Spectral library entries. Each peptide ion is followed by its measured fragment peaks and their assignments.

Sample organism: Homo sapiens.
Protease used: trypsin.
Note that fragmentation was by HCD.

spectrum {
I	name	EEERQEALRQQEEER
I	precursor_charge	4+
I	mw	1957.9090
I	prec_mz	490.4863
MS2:
112.087|3 immonium R-NH3,
115.087|3,
116.071|2,
129.066|3,
129.103|8,
130.050|19,
157.109|6 y1-H2O,
158.091|2 y1-NH3,
167.082|5,
170.766|2,
175.107|3,
175.119|30 y1,
181.062|3,
195.077|29,
213.088|32,
226.117|3,
229.156|7,
241.082|100 b2-H2O,
258.109|4 internal QE,
259.094|4 b2,
263.070|7,
264.501|3,
269.124|3,
285.169|8 internal RQ,
304.162|62 y2,
342.131|4,
352.115|21,
369.193|4,
370.126|7 b3-H2O,
397.184|21,
414.212|16 internal ERQ,
415.196|6 y3-H2O,
419.362|3,
433.206|52 y3,
445.247|6,
454.790|4,
497.243|4,
508.218|17,
525.242|5,
526.229|58 b4-H2O,
543.252|41 internal EERQ,
544.272|24,
562.247|13 y4,
579.798|37 y9++,
636.275|6,
644.820|5,
654.286|67 b5-H2O,
783.328|31 b6-H2O,
785.344|4,
854.369|5 b7-H2O,
1113.949|5,
1535.204|5,
1780.301|5
}
P(correct): 0.99

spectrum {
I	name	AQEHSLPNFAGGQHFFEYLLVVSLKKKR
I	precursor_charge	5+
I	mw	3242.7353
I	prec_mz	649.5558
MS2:
110.071|18 immonium H,
120.081|97 immonium F,
129.102|11,
136.075|19 immonium Y,
175.119|24 y1,
200.103|8 b2,
212.102|34 internal PN,
303.213|8 y2,
314.149|23,
319.666|18,
359.170|17 internal PNF,
380.167|8 internal GGQH,
380.262|14 y6++,
382.189|11 b7++,
385.186|9,
429.797|24 y7++,
431.307|20 y3,
439.212|15 b8++,
466.204|12 b4,
479.331|23 y8++,
490.235|18,
498.747|12,
499.246|12,
512.745|16 b9++,
525.754|8,
526.253|9,
527.236|9,
535.223|15 b5-H2O,
535.872|21 y9++,
540.250|9,
553.235|25 b5,
559.403|24 y4,
592.415|10 y10++,
636.383|15 y15+++,
638.326|15 a6,
645.365|8,
645.613|19,
645.863|16,
666.319|77 b6,
672.487|19 y5,
673.947|9 y11++,
711.410|9,
717.080|100 y18+++,
738.468|9 y12++,
740.758|58 y19+++,
759.518|63 y6,
789.785|22 y20+++,
790.114|37 y20+++ isotope,
803.347|10,
812.004|22 y13++,
827.794|9 y21+++,
854.805|9,
858.586|61 y7,
860.809|8,
877.414|64 b8,
885.538|21 y14++,
954.064|12 y15++,
954.567|17 y15++ isotope,
957.655|36 y8,
966.408|11,
1037.448|11,
1070.738|18 y9,
1079.491|14,
1150.531|10
}
P(correct): 0.99

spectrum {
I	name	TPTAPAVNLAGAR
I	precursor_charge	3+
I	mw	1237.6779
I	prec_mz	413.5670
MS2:
115.087|3,
116.071|5,
120.081|16,
129.102|20,
130.086|7,
136.076|18,
141.102|3 internal AP-CO,
147.113|12,
158.092|18 y1-NH3,
169.097|9 internal AP,
169.134|10,
171.113|6 a2,
175.119|33 y1,
181.097|6 b2-H2O,
183.113|8,
185.165|31,
197.129|11,
199.108|8 b2,
200.139|11,
201.124|8,
213.160|7,
219.149|8,
229.130|3 y2-NH3,
246.155|3 y2,
252.134|9 internal PTA-H2O,
270.146|10 internal PTA,
282.145|8 b3-H2O,
282.179|4,
286.152|10 y3-NH3,
301.138|4,
303.178|78 y3,
307.697|40,
319.679|6,
322.140|6,
353.182|12 b4-H2O,
357.189|10 y4-NH3,
371.193|20 b4,
374.215|100 y4,
382.208|9 internal PAVN,
418.268|13,
438.236|6 internal PTAPA,
468.242|6 b5,
477.234|7,
487.300|38 y5,
497.281|7,
511.287|7 a6,
517.335|8,
521.274|14 b6-H2O,
537.316|6,
538.307|7,
539.284|75 b6,
581.329|18,
584.315|14 y6-NH3,
601.341|44 y6,
610.357|3 a7,
612.305|7,
614.389|47,
620.332|5,
627.382|6,
638.352|17 b7,
728.397|11,
734.383|6 b8-H2O,
735.377|8,
752.392|18 b8
}
P(correct): 0.98

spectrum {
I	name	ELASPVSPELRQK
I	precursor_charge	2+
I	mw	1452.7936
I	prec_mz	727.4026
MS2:
103.146|3,
109.337|3,
117.281|3,
120.918|3,
122.662|3,
131.081|6 internal AS-CO,
136.905|3,
137.797|3,
147.112|3 y1,
159.076|8 internal AS,
169.132|8 internal PV-CO,
178.610|3,
185.127|3 internal LA,
197.128|14 internal PV,
204.497|3,
213.562|3,
215.139|41 a2,
225.123|7 b2-H2O,
232.394|3,
243.134|33 b2,
244.165|3,
246.392|3,
268.167|5,
275.433|3,
284.161|14 internal SPV,
296.161|11 b3-H2O,
303.888|4,
304.505|3,
314.171|24 b3,
355.199|8 internal ASPV,
371.194|6 internal SPVS,
375.163|3,
378.870|4,
383.196|10 b4-H2O,
401.203|6 b4,
414.252|3,
431.277|3,
488.455|3,
548.880|3,
579.326|6,
587.260|3,
770.450|33 y6,
771.471|10,
821.664|3,
857.483|53 y7,
956.552|13 y8,
957.590|6,
1053.603|100 y9,
1140.635|26 y10,
1141.681|9,
1211.671|23 y11,
1212.723|11,
1216.990|5,
1408.947|3
}
P(correct): 0.99

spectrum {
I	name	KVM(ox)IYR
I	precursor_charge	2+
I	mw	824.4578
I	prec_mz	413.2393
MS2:
129.054|4,
129.094|3,
129.103|77,
136.076|10 immonium Y,
144.433|2,
158.092|4 y1-NH3,
171.150|5,
173.521|2,
175.120|18 y1,
183.115|2,
183.150|25,
189.017|2,
199.058|2,
200.177|5 a2,
211.146|6 b2-NH3,
212.499|2,
219.650|2,
228.173|3 b2,
237.125|10,
237.147|3,
239.092|2,
239.163|6,
243.395|2,
253.985|27,
262.152|10,
265.118|4,
293.292|2,
293.922|3,
294.004|5,
294.180|3,
295.014|4,
301.143|13,
305.993|6,
310.025|13,
311.009|19,
313.877|3,
321.157|7 y2-NH3,
321.969|3,
328.082|3,
338.184|5 y2,
358.001|3,
372.725|19,
381.240|43 parent-CH4SO++,
388.703|3,
395.720|5,
404.725|37 parent-NH3++,
409.820|4,
451.269|19 y3,
469.011|4,
498.011|4,
507.285|3,
520.760|3,
534.307|100 y4-CH4SO,
541.275|3,
561.297|4,
570.281|4,
598.305|54 y4,
633.377|85 y5-CH4SO,
648.327|3,
677.326|10,
697.373|48 y5,
708.361|3,
751.063|3,
776.397|11
}
P(correct): 0.99

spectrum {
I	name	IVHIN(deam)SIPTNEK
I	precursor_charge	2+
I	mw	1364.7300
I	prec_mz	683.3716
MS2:
110.071|40 immonium H,
120.081|3,
129.102|16 y1-H2O,
130.086|9 y1-NH3,
136.076|5,
147.113|16 y1,
155.045|3,
166.061|5,
172.072|8,
185.165|13 a2,
198.088|4,
213.160|3 b2,
220.108|3,
223.155|28 internal HI-CO,
226.082|4 internal NE-H2O,
237.135|12 internal VH,
243.109|5,
244.093|5 internal NE,
251.151|25 internal HI,
258.145|10 y2-H2O,
265.130|5,
276.155|11 y2,
306.230|4,
313.151|9 internal PTN,
315.203|12,
329.194|3,
332.207|10 b3-H2O,
350.219|74 b3,
366.177|9 internal HIN(deam),
373.172|6 y3-NH3,
390.198|15 y3,
411.224|3,
424.183|3,
426.236|4 internal IPTN,
435.198|6,
435.307|3 a4,
442.194|17 internal PTNE,
453.210|6 internal HIN(deam)S,
463.303|7 b4,
491.245|6 y4,
538.299|5,
548.283|17,
553.263|4,
559.273|3,
566.294|10,
568.292|4 y10-H2O++,
570.289|10 y5-H2O,
571.272|16 y5-NH3,
577.296|36 y10++,
578.329|6 b5,
588.299|100 y5,
626.832|3 y11++,
647.352|13 b6-H2O,
665.363|12 b6,
672.358|5,
701.384|6 y6,
760.436|15 b7-H2O,
771.429|4,
778.447|6 b7,
788.415|10 y7,
837.921|5,
903.444|31 y8,
1016.526|31 y9,
1153.584|8 y10
}
P(correct): 0.99